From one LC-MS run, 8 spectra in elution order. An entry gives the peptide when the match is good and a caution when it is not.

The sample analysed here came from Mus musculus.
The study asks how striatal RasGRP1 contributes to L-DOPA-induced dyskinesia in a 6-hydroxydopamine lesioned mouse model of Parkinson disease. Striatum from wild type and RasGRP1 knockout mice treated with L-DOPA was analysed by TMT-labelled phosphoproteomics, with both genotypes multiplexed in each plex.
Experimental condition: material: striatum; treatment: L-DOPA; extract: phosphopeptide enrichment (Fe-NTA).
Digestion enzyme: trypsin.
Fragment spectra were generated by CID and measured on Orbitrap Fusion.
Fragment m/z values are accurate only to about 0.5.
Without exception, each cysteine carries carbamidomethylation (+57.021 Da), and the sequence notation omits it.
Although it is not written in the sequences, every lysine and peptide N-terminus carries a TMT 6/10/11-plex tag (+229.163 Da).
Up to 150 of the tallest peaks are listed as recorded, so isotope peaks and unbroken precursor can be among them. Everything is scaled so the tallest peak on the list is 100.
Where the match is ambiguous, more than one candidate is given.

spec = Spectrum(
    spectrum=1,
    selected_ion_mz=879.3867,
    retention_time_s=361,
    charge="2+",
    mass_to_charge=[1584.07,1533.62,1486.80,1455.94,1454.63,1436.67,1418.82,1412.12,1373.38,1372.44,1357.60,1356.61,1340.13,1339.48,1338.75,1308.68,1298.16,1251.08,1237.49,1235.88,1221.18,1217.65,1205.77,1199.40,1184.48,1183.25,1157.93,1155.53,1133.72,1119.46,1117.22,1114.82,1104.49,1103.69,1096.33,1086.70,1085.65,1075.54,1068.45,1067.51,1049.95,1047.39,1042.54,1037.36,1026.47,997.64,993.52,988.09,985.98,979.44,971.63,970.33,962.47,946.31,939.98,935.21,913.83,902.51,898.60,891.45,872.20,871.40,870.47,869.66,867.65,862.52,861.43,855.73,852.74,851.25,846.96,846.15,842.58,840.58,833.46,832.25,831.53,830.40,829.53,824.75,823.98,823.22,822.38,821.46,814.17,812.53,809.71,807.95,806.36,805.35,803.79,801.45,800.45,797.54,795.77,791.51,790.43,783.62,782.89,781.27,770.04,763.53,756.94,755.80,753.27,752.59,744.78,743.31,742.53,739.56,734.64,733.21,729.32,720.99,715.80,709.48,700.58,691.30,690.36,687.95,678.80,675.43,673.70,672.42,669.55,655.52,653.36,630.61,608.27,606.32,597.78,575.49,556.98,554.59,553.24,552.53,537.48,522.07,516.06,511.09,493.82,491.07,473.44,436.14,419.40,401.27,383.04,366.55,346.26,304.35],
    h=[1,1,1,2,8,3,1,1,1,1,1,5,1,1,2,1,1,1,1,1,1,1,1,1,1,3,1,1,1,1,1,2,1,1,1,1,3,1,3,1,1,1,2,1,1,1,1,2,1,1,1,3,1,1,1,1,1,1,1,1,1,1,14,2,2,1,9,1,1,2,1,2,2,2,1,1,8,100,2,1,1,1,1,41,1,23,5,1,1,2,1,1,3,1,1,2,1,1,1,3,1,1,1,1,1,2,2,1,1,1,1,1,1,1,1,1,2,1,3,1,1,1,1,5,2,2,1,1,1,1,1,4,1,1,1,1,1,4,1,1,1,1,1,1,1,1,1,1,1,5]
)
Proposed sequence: RS(ph)PSSEDDRDER, 65%; else RSPSS(ph)EDDRDER, 15%; else RSPS(ph)SEDDRDER, 10%
These differ only in where the modification sits.
Fragment matches for the first candidate: 830.40 = precursor-98(2+), 870.47 = precursor-18(2+), 1454.63 = b10, 304.35 = y2, 672.42 = y5-18, 1356.61 = b10-98, 575.49 = y4, 970.33 = b7-98, 690.36 = y5, 1068.45 = b7, 1085.65 = b8-98, 1436.67 = b10-18, 691.30 = y5 13C, 1357.60 = b10-98 13C, 1086.70 = b8-98 13C

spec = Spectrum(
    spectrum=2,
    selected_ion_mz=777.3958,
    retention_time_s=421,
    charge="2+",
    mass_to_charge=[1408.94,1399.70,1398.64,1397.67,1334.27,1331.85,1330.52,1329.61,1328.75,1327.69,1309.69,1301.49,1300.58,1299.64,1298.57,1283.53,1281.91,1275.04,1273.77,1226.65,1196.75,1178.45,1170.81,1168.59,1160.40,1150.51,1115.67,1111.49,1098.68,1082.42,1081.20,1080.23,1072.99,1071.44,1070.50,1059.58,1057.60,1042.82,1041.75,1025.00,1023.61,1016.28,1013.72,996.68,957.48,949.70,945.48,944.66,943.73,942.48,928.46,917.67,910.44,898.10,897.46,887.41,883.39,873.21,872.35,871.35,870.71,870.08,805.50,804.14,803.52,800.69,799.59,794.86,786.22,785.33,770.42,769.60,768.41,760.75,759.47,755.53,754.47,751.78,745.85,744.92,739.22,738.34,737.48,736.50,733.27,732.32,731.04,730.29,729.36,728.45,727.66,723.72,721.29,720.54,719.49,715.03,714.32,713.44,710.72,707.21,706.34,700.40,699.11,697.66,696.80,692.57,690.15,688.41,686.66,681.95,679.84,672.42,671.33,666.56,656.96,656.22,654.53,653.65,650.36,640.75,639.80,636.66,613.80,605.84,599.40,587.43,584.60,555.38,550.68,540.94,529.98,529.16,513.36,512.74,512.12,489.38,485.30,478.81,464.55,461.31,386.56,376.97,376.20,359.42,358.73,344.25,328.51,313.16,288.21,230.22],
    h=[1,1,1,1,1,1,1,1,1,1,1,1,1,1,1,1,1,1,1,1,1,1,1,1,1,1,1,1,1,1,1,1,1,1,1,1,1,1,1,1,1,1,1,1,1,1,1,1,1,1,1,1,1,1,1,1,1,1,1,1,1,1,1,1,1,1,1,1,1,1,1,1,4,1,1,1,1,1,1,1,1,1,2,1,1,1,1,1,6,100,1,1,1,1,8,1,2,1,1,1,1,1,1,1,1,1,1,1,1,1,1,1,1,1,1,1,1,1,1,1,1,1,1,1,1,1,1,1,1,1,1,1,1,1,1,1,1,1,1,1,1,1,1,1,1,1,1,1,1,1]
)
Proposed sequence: RGS(ph)GSESAHK, 75%; else RGSGS(ph)ESAHK, 15%
These differ only in where the modification sits.
Fragment matches for the first candidate: 728.45 = precursor-98(2+), 768.41 = precursor-18(2+)

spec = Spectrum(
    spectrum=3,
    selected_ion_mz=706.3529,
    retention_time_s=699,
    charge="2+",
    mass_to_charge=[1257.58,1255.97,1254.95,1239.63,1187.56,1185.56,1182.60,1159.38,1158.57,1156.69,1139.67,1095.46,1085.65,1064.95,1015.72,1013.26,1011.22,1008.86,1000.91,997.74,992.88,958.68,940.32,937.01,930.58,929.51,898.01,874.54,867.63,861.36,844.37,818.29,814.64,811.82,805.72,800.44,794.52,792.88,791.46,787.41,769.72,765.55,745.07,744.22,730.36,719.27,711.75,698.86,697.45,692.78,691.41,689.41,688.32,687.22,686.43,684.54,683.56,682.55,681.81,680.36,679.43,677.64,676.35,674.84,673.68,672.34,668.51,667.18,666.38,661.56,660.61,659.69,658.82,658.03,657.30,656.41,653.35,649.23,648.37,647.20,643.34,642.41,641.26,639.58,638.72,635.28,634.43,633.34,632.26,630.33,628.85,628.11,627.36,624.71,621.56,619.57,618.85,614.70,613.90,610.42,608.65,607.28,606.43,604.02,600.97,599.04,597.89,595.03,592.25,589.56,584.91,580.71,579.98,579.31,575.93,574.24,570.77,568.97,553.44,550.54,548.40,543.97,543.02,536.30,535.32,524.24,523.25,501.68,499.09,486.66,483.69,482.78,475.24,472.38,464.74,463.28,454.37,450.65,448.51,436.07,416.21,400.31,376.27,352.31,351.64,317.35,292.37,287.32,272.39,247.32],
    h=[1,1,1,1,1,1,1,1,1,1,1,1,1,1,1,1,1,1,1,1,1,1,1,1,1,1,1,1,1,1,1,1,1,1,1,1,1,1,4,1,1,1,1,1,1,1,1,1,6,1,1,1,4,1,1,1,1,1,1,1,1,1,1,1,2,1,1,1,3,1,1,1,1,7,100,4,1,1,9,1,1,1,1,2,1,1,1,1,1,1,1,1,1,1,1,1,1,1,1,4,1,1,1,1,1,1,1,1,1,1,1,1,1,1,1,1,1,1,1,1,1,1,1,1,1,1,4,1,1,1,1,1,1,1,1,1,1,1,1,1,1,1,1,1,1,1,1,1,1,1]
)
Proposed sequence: SHS(ph)SPGSSK, 70%; else SHSS(ph)PGSSK, 10%; else S(ph)HSSPGSSK, 5%
These differ only in where the modification sits.
Fragment matches for the first candidate: 657.30 = precursor-98(2+), 697.45 = precursor-18(2+), 523.25 = b3-98, 610.42 = b4-98, 791.46 = y6, 524.24 = b3-98 13C

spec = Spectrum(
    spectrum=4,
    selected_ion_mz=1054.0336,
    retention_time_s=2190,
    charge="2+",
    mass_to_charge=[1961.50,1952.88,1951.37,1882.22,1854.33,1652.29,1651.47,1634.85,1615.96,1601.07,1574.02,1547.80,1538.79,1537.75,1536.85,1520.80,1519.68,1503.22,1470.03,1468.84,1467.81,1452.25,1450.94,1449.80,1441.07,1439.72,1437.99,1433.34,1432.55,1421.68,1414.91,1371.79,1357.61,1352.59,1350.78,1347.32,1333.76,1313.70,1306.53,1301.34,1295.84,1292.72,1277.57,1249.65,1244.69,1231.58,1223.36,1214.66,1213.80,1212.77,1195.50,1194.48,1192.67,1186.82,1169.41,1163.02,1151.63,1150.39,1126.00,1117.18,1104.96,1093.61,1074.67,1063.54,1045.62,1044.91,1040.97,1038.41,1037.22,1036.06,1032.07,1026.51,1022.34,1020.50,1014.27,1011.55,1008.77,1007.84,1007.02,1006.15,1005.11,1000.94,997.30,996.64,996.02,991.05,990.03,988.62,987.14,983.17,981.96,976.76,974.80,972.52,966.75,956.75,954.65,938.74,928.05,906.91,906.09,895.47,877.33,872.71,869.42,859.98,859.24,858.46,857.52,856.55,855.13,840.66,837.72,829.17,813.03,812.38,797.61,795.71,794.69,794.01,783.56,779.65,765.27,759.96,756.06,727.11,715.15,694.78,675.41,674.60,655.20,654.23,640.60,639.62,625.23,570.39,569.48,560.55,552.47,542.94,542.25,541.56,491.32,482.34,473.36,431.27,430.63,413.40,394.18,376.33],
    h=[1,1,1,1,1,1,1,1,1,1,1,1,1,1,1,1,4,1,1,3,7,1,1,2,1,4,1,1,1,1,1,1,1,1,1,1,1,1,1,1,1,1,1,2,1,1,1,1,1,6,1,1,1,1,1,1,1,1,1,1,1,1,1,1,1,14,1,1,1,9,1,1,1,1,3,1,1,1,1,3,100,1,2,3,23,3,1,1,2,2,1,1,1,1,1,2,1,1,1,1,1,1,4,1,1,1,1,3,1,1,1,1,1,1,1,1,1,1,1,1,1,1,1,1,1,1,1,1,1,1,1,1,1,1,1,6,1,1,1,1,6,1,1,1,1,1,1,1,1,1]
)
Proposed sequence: SRS(ph)PGTPAGEGSGSPPK, 90%; else S(ph)RSPGTPAGEGSGSPPK, 10%
These differ only in where the modification sits.
Stretches of unproven order: S1-S3, P4-T6, P7-E10, G11-S14, P15-K17
Fragment matches for the first candidate: 1005.11 = precursor-98(2+), 1044.91 = precursor-18(2+), 1467.81 = y14, 570.39 = y3, 542.25 = b3-98, 1212.77 = y11, 1519.68 = b14-18, 877.33 = b6-18, 1439.72 = b14-98, 1468.84 = y14 13C, 858.46 = y7, 1213.80 = y11 13C, 1520.80 = b14-18 13C

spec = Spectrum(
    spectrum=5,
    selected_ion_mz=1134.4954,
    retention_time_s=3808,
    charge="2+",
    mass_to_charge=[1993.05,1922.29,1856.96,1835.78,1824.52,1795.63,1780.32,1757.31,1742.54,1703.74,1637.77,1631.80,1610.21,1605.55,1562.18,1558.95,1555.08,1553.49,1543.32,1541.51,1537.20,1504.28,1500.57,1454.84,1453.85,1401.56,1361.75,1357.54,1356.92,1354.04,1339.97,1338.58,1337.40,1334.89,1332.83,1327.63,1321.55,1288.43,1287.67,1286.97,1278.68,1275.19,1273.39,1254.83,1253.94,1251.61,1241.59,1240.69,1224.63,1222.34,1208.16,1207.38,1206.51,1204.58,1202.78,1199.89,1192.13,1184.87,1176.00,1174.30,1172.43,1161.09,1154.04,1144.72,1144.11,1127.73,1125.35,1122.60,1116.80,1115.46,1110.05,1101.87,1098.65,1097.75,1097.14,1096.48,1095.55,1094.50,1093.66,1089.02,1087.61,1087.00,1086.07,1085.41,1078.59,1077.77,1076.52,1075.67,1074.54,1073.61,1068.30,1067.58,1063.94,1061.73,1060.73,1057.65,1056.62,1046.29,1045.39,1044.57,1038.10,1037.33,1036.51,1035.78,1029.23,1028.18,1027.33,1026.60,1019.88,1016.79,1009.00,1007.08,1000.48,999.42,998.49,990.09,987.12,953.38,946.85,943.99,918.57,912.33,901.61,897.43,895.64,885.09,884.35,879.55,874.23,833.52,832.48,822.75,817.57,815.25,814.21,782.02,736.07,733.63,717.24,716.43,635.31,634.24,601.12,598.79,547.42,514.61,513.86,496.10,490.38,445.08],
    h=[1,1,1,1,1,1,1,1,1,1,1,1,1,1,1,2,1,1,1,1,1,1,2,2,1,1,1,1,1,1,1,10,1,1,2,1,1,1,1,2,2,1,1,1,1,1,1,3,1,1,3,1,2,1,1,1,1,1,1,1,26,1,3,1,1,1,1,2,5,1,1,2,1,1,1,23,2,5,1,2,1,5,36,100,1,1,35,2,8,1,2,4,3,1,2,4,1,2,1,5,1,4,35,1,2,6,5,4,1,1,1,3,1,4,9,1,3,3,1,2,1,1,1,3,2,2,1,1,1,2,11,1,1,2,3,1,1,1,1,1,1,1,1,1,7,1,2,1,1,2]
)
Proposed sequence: SQS(ph)SDTEQPS(ph)PTSGGGK, 40%; else S(ph)QSSDTEQPS(ph)PTSGGGK, 25%; else SQSS(ph)DTEQPS(ph)PTSGGGK, 15%; else SQS(ph)SDTEQPSPTS(ph)GGGK, 5%
These differ only in where the modification sits.
Fragment matches for the first candidate: 1085.41 = precursor-98(2+), 1172.43 = b8, 1096.48 = y9, 832.48 = y7, 1338.58 = b10-98, 998.49 = y9-98, 1074.54 = b8-98, 547.42 = y4, 1027.33 = b7-17, 1044.57 = b7, 814.21 = b5, 897.43 = b6-18, 833.52 = y7 13C, 1075.67 = b8-98 13C, 1045.39 = b7 13C

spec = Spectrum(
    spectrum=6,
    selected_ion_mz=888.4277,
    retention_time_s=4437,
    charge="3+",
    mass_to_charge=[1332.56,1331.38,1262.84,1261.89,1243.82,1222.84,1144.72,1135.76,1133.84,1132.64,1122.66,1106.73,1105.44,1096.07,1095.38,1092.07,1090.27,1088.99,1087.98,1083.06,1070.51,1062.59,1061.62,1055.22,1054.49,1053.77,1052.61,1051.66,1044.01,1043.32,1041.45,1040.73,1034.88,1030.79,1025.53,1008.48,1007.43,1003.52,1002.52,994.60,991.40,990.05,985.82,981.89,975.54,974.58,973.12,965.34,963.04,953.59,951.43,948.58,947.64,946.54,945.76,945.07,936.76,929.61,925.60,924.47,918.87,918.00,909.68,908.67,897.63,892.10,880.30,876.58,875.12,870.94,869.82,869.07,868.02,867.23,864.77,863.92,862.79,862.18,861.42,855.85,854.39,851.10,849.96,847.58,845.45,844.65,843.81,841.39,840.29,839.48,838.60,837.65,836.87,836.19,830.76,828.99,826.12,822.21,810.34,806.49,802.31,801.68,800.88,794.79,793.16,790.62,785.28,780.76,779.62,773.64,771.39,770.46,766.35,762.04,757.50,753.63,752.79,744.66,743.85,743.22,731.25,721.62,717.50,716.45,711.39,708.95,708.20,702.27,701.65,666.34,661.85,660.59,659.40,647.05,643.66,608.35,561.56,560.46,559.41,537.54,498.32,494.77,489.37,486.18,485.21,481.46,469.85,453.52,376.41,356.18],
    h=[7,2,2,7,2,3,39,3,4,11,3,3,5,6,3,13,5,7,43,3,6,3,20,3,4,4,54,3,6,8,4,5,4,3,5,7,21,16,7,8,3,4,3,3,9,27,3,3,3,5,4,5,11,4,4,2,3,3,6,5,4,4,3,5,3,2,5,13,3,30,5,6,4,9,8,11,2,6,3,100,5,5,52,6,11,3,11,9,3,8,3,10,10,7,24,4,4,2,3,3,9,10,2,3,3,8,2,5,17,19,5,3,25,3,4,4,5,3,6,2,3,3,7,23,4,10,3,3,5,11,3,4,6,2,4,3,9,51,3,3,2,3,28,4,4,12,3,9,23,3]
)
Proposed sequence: NHPGSDTS(ph)PEAEASSGGGGVALK, 70%; else NHPGS(ph)DTSPEAEASSGGGGVALK, 15%; else NHPGSDT(ph)SPEAEASSGGGGVALK, 10%
These differ only in where the modification sits.
Fragment matches for the first candidate: 855.85 = precursor-98(3+), 1052.61 = b20(2+), 560.46 = y3, 1087.98 = b21(2+), 1144.72 = b22(2+), 489.37 = y2, 974.58 = y9 or b18(2+), 766.35 = b12(2+), 830.76 = y7, 376.41 = y1, 716.45 = y5, 1007.43 = b8-98, 1061.62 = y10, 773.64 = y6, 1092.07 = y21(2+), 481.46 = b2, 1132.64 = y11, 863.92 = y16(2+), 845.45 = b14(2+), 666.34 = b10(2+), 801.68 = b13(2+), 561.56 = y3 13C, 1008.48 = b8-98 13C, 1105.44 = b8, 1062.59 = y10 13C

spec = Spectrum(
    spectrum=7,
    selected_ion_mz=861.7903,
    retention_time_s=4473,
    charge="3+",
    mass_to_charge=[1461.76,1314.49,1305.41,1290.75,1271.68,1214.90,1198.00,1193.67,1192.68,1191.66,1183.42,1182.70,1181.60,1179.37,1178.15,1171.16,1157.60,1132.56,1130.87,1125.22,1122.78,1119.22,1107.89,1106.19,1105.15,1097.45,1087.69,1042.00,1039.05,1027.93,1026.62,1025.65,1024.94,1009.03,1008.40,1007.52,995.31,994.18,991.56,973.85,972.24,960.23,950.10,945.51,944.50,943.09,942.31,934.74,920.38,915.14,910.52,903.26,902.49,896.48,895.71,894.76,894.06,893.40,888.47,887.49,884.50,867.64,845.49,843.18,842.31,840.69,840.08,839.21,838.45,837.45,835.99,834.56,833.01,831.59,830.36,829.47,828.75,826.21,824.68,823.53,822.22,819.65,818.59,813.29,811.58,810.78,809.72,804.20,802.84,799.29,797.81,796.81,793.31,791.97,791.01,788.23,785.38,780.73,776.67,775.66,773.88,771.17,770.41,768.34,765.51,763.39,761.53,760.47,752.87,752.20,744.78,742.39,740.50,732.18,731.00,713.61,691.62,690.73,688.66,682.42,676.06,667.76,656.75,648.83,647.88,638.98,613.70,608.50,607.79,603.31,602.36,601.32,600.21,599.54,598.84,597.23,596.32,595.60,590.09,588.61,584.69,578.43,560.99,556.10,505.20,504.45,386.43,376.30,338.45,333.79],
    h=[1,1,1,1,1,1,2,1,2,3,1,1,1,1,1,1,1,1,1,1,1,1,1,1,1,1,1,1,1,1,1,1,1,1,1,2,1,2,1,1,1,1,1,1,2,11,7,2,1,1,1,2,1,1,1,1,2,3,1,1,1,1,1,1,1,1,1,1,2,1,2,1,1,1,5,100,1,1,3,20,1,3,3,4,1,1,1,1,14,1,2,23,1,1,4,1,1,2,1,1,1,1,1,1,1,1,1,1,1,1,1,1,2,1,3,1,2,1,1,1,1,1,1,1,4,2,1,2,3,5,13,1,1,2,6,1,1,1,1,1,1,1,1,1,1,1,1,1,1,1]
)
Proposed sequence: RLPSSPASPS(ph)PKGT(ph)PEK, 80%; else RLPSS(ph)PASPSPKGT(ph)PEK, 10%; else RLPSSPAS(ph)PSPKGT(ph)PEK, 5%
These differ only in where the modification sits.
Fragment matches for the first candidate: 829.47 = precursor-98(3+), 823.53 = y10(2+) or b12-98(2+), 602.36 = y3, 598.84 = y7-98(2+), 603.31 = y3 13C, 647.88 = y7(2+), 1191.66 = b10-98, 731.00 = y9-98(2+), 1192.68 = b10-98 13C, 994.18 = y15-98(2+)

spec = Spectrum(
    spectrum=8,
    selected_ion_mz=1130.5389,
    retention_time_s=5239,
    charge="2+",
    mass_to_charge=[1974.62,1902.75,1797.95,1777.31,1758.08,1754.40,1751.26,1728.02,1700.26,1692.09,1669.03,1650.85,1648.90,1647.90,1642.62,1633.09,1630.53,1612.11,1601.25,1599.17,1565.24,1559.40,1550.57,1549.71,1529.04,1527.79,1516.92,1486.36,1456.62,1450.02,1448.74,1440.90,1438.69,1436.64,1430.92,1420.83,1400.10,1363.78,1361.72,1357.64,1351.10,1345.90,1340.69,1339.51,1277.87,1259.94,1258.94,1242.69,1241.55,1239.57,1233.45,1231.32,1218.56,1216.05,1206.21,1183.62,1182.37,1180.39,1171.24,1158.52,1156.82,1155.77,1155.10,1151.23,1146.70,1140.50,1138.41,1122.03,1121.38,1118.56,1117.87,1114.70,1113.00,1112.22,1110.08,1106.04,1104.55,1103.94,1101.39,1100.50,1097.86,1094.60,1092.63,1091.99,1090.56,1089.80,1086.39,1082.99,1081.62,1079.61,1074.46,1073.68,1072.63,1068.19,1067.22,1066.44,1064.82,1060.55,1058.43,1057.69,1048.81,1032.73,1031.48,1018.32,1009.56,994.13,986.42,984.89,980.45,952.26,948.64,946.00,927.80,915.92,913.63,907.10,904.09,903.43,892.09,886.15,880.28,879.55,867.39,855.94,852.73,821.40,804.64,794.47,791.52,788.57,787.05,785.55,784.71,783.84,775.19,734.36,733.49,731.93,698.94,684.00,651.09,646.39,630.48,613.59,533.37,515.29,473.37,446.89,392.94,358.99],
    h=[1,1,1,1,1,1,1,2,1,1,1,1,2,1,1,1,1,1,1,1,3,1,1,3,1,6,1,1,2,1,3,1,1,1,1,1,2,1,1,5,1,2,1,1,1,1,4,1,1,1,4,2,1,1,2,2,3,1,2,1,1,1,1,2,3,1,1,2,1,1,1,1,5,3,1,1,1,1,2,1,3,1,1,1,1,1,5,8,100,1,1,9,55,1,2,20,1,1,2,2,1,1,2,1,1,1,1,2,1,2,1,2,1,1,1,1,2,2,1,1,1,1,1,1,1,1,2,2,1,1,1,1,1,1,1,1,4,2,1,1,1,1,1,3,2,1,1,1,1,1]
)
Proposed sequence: QS(ph)SVTSQSQDVASLSSPSR, 50%; else QSS(ph)VTSQSQDVASLSSPSR, 45%
These differ only in where the modification sits.
Fragment matches for the first candidate: 1081.62 = precursor-98(2+), 1527.79 = b12, 1357.64 = b10, 1086.39 = a8, 733.49 = y7, 1549.71 = y15, 1448.74 = y14, 1146.70 = y11, 613.59 = b4-98, 1456.62 = b11, 734.36 = y7 13C, 1550.57 = y15 13C